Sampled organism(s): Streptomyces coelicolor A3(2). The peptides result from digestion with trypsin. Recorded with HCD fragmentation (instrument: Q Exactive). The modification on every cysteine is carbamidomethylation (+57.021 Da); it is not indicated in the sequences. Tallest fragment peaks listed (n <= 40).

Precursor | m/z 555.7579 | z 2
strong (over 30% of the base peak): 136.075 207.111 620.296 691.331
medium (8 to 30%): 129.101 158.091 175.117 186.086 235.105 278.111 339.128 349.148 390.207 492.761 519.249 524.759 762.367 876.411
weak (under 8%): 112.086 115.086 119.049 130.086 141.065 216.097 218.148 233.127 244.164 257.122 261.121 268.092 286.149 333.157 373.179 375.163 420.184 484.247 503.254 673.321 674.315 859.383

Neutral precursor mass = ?
It is 1109.501 Da, since (m/z − 1.00728) × 2 gives that value.

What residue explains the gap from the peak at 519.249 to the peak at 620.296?
The gap equals 101.047 and corresponds to threonine (T), which has a residue mass of 101.048.

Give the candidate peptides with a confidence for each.
AYNAATESQR [99%]

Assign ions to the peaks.
ion	m/z
imm. Y	136.075
a2	207.111
y6	691.331
y5	620.296
y8	876.411
y7	762.367
y1	175.117
y3	390.207
b2	235.105
y1-NH3	158.091
b3	349.148
y4	519.249
internal NA	186.086
internal YN	278.111
y8-NH3	859.383
imm. R-NH3	112.086
y6-H2O	673.321
internal NAA	257.122
y3-NH3	373.179
internal SQ	216.097
b4	420.184
y2-NH3	286.149

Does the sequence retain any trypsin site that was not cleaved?
No missed sites.

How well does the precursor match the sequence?
Calculation gives m/z 555.7624, hence an error of -8.0 ppm.

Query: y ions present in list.
y1, y3, y4, y5, y6, y7 and y8.